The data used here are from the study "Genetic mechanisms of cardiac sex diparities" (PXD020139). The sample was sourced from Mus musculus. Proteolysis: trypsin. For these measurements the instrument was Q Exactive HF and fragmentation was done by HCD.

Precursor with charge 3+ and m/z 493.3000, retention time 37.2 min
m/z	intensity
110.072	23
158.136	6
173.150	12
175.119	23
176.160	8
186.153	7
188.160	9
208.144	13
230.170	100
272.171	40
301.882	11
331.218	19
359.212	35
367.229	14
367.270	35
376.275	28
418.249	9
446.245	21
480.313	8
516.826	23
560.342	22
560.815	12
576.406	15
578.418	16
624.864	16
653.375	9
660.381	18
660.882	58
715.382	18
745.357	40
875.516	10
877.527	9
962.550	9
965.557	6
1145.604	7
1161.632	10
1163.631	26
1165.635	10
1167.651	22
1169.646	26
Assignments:
m/z 230.170: cleaved tag
m/z 745.357: b5
m/z 367.270: y2(2+)
m/z 359.212: b1
m/z 376.275: y1
m/z 516.826: y5(2+)
m/z 560.342: y6(2+)
m/z 446.245: b2
m/z 331.218: a1
m/z 418.249: a2
Suggested sequence: (tmt)-ESPSDK(tmt)K(tmt)
ID confidence: 95%
Also possible: n/a
Modifications: a TMT 6/10/11-plex tag on the N-terminus, a TMT 6/10/11-plex tag on K6 and a TMT 6/10/11-plex tag on K7
Chemical formula: C56[13C]12H115N12[15N]3O20
Monoisotopic mass: 1476.8756 Da
Precursor error: +1.7 ppm
Cleavages seen: 4 of 6
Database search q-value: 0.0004